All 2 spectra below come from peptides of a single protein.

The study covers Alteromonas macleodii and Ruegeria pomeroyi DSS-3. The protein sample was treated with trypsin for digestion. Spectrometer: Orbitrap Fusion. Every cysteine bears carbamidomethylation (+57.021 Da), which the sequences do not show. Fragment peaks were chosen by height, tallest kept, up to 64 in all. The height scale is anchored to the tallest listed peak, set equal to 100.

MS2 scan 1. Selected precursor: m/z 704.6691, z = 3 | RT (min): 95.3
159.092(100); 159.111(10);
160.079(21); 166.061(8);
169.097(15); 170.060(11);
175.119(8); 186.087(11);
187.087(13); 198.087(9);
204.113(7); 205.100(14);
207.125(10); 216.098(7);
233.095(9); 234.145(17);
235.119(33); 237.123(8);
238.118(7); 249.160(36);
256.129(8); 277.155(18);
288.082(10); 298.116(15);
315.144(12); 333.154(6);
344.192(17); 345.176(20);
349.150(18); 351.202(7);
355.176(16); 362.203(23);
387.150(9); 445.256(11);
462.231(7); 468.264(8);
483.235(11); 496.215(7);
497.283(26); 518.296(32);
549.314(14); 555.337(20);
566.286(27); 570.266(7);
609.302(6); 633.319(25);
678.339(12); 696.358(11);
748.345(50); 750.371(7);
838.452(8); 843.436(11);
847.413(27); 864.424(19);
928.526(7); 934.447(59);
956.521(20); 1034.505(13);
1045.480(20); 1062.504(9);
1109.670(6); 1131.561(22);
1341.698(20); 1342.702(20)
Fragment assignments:
| m/z | ion |
|---|---|
| 234.145 | y2 |
| 362.203 | y3 |
| 518.296 | y5 |
| 633.319 | y6 |
| 748.345 | y7 |
| 847.413 | y8 |
| 934.447 | y9 |
| 1062.504 | y10 |
| 277.155 | b2 |
| 462.231 | b4 |
| 609.302 | b5 |
| 864.424 | b8 |
| 344.192 | y3-H2O |
| 345.176 | y3-NH3 |
| 1045.480 | y10-NH3 |
| 249.160 | a2 |
| 169.097 | PA internal |
| 186.087 | GQ internal |
| 198.087 | QS-H2O internal |
| 216.098 | QS internal |
| 238.118 | SPA-H2O internal |
| 256.129 | SPA internal |
| 288.082 | DDG internal |
| 315.144 | WQ internal |
| 333.154 | GQF internal |
| 349.150 | YGQ internal |
| 355.176 | PAW internal |
| 387.150 | VDDG internal |
| 483.235 | PAWQ internal |
| 496.215 | YGQF internal |
| 570.266 | PAWQS internal |
| 159.092 | imm W |
Proposed sequence: IYGQFSPAWQSVDDGVQSK
P(correct): 99%
Further peaks fit a co-eluting peptide: MTTSIPHPLPPGMAEGFVAR (3+, m/z 703.69): y1 175.119, b2 233.095, y5 549.314, y10 1034.505, y11 1131.561, y13 1341.698

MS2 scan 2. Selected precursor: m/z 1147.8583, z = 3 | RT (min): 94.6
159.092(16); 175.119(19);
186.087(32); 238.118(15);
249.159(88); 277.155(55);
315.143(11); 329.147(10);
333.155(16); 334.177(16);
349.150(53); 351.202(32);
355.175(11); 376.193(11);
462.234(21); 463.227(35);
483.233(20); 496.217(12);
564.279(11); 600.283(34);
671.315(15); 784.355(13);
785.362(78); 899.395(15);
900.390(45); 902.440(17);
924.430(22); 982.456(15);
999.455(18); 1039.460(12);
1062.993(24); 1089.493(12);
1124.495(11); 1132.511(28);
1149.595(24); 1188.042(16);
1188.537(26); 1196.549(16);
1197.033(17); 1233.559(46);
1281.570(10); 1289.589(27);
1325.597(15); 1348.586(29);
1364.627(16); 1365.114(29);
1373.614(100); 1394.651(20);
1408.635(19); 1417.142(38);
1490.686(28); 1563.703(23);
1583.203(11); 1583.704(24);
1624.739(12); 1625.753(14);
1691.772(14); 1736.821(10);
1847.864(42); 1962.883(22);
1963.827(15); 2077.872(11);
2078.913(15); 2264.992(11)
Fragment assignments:
| m/z | ion |
|---|---|
| 175.119 | y1 |
| 376.193 | y3 |
| 463.227 | y4 |
| 600.283 | y5 |
| 671.315 | y6 |
| 785.362 | y7 |
| 900.390 | y8 |
| 999.455 | y9 |
| 1233.559 | y11 |
| 1348.586 | y12 |
| 1563.703 | y14 |
| 1691.772 | y15 |
| 1847.864 | y17 |
| 924.430 | y17 2+ |
| 1962.883 | y18 |
| 1039.460 | y19 2+ |
| 1132.511 | y21 2+ |
| 1196.549 | y22 2+ |
| 1289.589 | y23 2+ |
| 1373.614 | y25 2+ |
| 1417.142 | y26 2+ |
| 1490.686 | y27 2+ |
| 1583.203 | y29 2+ |
| 277.155 | b2 |
| 334.177 | b3 |
| 462.234 | b4 |
| 1188.042 | y22-NH3 2+ |
| 1364.627 | y25-H2O 2+ |
| 1365.114 | y25-NH3 2+ |
| 1408.635 | y26-NH3 2+ |
| 249.159 | a2 |
| 186.087 | GQ internal |
| 315.143 | WQ internal |
| 329.147 | VDN internal |
| 333.155 | GQF internal |
| 349.150 | YGQ internal |
| 355.175 | PAW internal |
| 483.233 | PAWQ internal |
| 496.217 | YGQF internal |
| 159.092 | imm W |
| 1188.537 | y22-NH3 2+ M+1 |
| 1583.704 | y29 2+ M+1 |
Proposed sequence: IYGQFSPAWQSVDDGVQSKDSFVDNAHSNSR
P(correct): 99%

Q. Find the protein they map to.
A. Porin domain-containing protein (SPO2290, Q5LR41, Ruegeria pomeroyi).

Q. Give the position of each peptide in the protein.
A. IYGQFSPAWQSVDDGVQSK (38-56), IYGQFSPAWQSVDDGVQSKDSFVDNAHSNSR (38-68).

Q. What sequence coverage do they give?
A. 31 of 368 residues covered (8%).